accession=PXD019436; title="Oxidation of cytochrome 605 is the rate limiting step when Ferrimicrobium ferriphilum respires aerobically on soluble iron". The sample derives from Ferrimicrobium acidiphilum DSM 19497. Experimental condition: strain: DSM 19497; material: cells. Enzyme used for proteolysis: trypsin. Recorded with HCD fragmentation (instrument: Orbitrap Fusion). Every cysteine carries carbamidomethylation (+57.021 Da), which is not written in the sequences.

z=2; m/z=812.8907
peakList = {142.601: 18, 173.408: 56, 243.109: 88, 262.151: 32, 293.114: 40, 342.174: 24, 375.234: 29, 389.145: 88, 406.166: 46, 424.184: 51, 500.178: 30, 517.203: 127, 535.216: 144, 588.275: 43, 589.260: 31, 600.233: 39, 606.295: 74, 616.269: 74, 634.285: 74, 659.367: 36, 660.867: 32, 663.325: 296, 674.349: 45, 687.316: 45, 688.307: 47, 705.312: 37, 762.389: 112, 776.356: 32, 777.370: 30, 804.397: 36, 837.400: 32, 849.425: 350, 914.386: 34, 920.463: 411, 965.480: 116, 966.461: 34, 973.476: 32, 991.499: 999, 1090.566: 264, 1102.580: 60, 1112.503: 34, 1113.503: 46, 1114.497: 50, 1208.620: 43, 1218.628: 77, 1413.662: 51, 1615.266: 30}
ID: EYNQVAASVGCALSR (secure, 99%)
Mods: only the fixed ones; Calculated monoisotopic mass: 1623.7675 Da; Mass error: -0.4 ppm; Matched intensity: 73%; Bond coverage: 10 of 14; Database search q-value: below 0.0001; From protein: Uncharacterized protein (FEAC_17130, A0A0D8FTN6); Location: 184-198; Observed mass: 1623.767 Da; Order not fixed by the main ion series: E1-Y2, G10-A12, S14-R15
Annotated peaks:
m/z 243.109: internal NQ
m/z 262.151: y(2)
m/z 293.114: b(2)
m/z 375.234: y(3)
m/z 389.145: b(3)-H2O
m/z 517.203: b(4)-H2O
m/z 535.216: b(4)
m/z 616.269: b(5)-H2O
m/z 634.285: b(5)
m/z 663.325: y(6)
m/z 687.316: b(6)-H2O
m/z 705.312: b(6)
m/z 762.389: y(7)
m/z 776.356: b(7)
m/z 849.425: y(8)
m/z 920.463: y(9)
m/z 991.499: y(10)
m/z 1090.566: y(11)
m/z 1218.628: y(12)